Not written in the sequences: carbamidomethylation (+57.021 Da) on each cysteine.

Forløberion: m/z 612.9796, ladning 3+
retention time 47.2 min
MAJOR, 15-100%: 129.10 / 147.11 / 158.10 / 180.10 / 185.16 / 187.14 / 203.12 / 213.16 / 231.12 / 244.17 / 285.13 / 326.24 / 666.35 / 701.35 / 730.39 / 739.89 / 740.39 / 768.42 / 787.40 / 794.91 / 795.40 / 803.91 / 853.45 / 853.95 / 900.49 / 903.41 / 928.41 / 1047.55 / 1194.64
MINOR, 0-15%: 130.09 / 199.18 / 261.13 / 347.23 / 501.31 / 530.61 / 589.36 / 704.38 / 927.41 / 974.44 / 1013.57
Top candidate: MVQFHFTNKDLESLK
Estimated confidence: 99%
Could also be: none found
Modified residues: none; Elemental formula: C83H129N21O24S; Calculated monoisotopic mass: 1835.9240 Da; Share of listed intensity explained: 42%; Bond coverage: 9 of 14; Source protein: Mediator of RNA polymerase II transcription subunit 25 (MED25, Q71SY5); Precursor neutral mass: 1835.917 Da; Residues the ladder does not order: F6-K9, L11-E12, S13-L14
Fragment annotation: y1-H2O (129.10), y1-NH3 (130.09), y1 (147.11), a2 (203.12), b2 (231.12), y3 (347.23), y5 (589.36), y11++ (666.35), y6 (704.38), y12++ (739.89), y12++ 13C (740.39), y13-H2O++ (794.91), y13-NH3++ (795.40), y13++ (803.91), y14++ (853.45), y14++ 13C (853.95), y10 (1194.64)

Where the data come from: Source species: Homo sapiens. Proteins were digested with trypsin. Fragmentation technique: HCD.